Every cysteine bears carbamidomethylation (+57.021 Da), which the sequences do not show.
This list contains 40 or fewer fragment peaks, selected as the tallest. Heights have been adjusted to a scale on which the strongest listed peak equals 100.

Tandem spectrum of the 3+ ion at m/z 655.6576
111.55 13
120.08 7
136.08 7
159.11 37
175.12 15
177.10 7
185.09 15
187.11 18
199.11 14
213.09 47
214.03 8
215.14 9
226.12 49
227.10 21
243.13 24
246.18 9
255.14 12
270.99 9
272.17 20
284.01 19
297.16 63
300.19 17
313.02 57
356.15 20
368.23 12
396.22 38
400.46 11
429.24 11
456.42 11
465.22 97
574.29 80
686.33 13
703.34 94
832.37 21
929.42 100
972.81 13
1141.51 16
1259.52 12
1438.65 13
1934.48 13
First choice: SVLEPQAVPDPEEGSSAPR
How sure: firm, 99%
Formula: C83H133N23O32; Theoretical neutral mass: 1963.9487 Da; Error: +1.2 ppm; Bond coverage: 10 of 18; Source protein: Centrosomal AT-AC splicing factor (CENATAC, Q86UT8); Protein's organism: Homo sapiens; Measured neutral mass: 1963.951 Da
Annotation:
111.55 13 ?
120.08 7 ?
136.08 7 ?
159.11 37 a(2)
175.12 15 y(1)
177.10 7 ?
185.09 15 int(PD-CO)
187.11 18 b(2)
199.11 14 int(EP-CO)
213.09 47 int(PD)
214.03 8 ?
215.14 9 int(LE-CO)
226.12 49 int(PQ)
227.10 21 int(EP)
243.13 24 int(LE)
246.18 9 ?
255.14 12 y(2)-NH3
270.99 9 ?
272.17 20 y(2)
284.01 19 ?
297.16 63 int(PQA)
300.19 17 b(3)
313.02 57 ?
356.15 20 int(PEE)
368.23 12 ?
396.22 38 int(PQAV)
400.46 11 ?
429.24 11 b(4)
456.42 11 ?
465.22 97 y(9)^2
574.29 80 y(6)
686.33 13 ?
703.34 94 y(7)
832.37 21 y(8)
929.42 100 y(9)
972.81 13 ?
1141.51 16 y(11)
1259.52 12 ?
1438.65 13 ?
1934.48 13 ?

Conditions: The material is from Homo sapiens. Digestion enzyme: trypsin. The data were collected using HCD fragmentation.